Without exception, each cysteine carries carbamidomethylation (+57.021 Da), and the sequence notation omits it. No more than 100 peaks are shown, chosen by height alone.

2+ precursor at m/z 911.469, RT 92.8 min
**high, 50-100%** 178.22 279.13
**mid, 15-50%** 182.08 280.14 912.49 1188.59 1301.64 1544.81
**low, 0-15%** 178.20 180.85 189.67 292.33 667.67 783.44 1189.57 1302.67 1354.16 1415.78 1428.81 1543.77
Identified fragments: y1+ at 182.08 | y2+ at 279.13 | b6+ at 783.44 | b9+ at 1188.59 | b12+ at 1543.77 | y2+ 13C at 280.14
Peptide call: K[GG]ENIIAFEEIIEPY
Certainty: 85%
Molecular formula: C84H128N18O27
Monoisotopic mass: 1820.9196 Da
From protein: Solute carrier family 12 member 2 (SLC12A2, P55011)
Location: 1098-1111
Precursor neutral mass: 1820.923 Da

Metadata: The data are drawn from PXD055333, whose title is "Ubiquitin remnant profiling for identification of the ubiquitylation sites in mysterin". Source species: Homo sapiens. Experimental condition: strain: HEK293T; material: cells; genotype: mysterin RING finger and RZ finger mutant (H4014N/H4509A) overexpression; extract: K-ε-GG ubiquitin remnant peptide enrichment. Proteins were proteolysed with trypsin. Data were collected with HCD fragmentation on Orbitrap Fusion Lumos.